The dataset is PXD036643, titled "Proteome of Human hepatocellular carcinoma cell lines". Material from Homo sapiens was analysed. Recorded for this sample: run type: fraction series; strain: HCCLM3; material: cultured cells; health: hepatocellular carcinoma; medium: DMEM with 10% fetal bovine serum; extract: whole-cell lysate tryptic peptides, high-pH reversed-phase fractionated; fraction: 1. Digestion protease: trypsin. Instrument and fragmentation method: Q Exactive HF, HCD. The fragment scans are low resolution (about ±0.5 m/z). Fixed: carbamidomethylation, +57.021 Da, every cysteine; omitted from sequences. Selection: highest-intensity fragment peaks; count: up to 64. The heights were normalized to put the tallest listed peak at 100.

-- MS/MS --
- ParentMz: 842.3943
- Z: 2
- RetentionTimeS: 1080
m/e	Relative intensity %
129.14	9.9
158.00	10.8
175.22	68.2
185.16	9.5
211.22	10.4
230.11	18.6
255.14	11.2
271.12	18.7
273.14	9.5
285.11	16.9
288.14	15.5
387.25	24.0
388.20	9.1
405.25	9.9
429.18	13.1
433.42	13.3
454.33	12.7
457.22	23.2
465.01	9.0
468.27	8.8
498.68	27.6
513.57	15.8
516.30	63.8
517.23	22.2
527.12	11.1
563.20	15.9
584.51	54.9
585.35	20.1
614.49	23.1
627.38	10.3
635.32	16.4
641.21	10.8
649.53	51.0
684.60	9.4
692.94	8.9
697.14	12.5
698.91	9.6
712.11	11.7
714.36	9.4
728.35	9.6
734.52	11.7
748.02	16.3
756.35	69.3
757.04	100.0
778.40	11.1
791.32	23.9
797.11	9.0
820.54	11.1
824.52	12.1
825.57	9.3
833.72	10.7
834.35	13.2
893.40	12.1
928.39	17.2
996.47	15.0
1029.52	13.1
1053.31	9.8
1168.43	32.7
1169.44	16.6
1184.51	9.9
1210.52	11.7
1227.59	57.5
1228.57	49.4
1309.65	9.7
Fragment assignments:
mz,ion
756.35,b8
175.22,y1
516.30,y4
1227.59,y10
649.53,b12(2+)
1228.57,y10 13C
1168.43,b11
387.25,y3
791.32,y6
457.22,b5
614.49,y10(2+)
517.23,y4 13C
271.12,y2-17
230.11,b3
928.39,y7
1169.44,b11 13C
288.14,y2
1029.52,y8
429.18,a5
893.40,b9
1210.52,y10-17
1053.31,b10
728.35,a8 or y12(2+)
698.91,b13(2+)
273.14,a4
Proposed peptides:
- GDGARPTTHCDEVLR	secure
Formula: C67H110N24O25S
Bond coverage: 10 of 14
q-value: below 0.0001
Protein match: TELO2-interacting protein 2 (TTI2, Q6NXR4)
Taxon: Homo sapiens
Neutral mass: 1682.774 Da
Order not fixed by the main ion series: G1-G3, A4-R5, P6-T7